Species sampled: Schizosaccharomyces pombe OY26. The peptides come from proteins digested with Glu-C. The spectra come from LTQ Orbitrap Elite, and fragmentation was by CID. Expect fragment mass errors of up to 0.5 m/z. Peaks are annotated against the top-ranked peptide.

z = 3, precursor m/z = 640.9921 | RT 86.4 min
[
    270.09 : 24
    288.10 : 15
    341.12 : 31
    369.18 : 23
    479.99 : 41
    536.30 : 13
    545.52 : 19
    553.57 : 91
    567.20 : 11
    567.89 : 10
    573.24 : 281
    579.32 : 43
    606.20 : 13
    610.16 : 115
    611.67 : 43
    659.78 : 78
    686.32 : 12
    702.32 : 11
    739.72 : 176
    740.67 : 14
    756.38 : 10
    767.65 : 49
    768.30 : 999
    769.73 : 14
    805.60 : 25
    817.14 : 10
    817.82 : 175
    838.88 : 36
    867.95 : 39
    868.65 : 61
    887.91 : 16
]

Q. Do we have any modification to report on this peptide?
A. Yes, this peptide has carbamidomethylation on C6.

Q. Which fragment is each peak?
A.
y8^2 479.99
y9^2 553.57
y10^2 610.16
y11^2 659.78
y12^2 739.72
y13^2 768.30
y14^2 817.82
y15^2 867.95
y15-H2O^3 573.24
b3-H2O 270.09

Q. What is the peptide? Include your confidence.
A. ADTVGC[+57.0215]VLFGNDRLVRE
Chance of being right: 99%

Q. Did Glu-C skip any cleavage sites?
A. None.

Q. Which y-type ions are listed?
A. y8, y9, y10, y11, y12, y13, y14 and y15.

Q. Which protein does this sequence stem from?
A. ATP synthase subunit alpha, mitochondrial (atp1, P24487), residues 96 to 112.

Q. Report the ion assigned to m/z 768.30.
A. m/z 768.30 is identified as y13^2, representing the last 13 residues (GCVLFGNDRLVRE), charge 2+.